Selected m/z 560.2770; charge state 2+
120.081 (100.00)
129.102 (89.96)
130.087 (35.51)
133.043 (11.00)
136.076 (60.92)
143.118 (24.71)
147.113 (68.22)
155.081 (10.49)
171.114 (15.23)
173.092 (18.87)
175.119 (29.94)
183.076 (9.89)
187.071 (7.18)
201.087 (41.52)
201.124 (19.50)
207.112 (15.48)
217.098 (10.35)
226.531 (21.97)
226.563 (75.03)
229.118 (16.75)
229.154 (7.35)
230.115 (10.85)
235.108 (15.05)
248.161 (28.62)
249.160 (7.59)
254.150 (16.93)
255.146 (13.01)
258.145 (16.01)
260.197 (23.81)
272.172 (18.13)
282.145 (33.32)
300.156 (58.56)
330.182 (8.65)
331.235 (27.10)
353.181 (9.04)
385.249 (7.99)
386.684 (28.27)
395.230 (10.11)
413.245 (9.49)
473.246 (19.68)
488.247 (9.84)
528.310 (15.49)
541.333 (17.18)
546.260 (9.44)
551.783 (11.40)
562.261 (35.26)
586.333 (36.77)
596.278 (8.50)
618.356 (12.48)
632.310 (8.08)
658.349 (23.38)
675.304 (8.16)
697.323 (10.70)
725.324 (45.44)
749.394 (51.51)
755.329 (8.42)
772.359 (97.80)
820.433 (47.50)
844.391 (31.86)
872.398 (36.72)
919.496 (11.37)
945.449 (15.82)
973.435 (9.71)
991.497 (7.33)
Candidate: RFEEYFTK
Confidence: highly likely
Other possibilities: none in contention
Formula: C53H74N12O15; Share of listed intensity explained: 33%; Cleavages seen: 4 of 7; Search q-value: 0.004; Source protein: Acetamidase (CBS1_08860, A0ABX5QTK5); Location: 105-112; Peptide ends: one end was not made by the enzyme; Order taken from the database: R1-E4
Matched peaks: 120.081 -> Imm-F; 129.102 -> y1-H2O; 147.113 -> y1; 136.076 -> Imm-Y; 725.324 -> b5; 872.398 -> b6; 130.087 -> y1-NH3; 562.261 -> b4; 248.161 -> y2; 945.449 -> a7; 395.230 -> y3; 973.435 -> b7

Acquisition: The biological material was derived from Fervidobacterium changbaicum. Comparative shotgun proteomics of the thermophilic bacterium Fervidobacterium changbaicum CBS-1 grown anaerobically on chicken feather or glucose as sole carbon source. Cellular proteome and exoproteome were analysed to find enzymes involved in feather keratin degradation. Conditions of this sample: strain: CBS-1; genome: CP026721. The digesting enzyme was trypsin. MS/MS acquired on Orbitrap Exploris 480.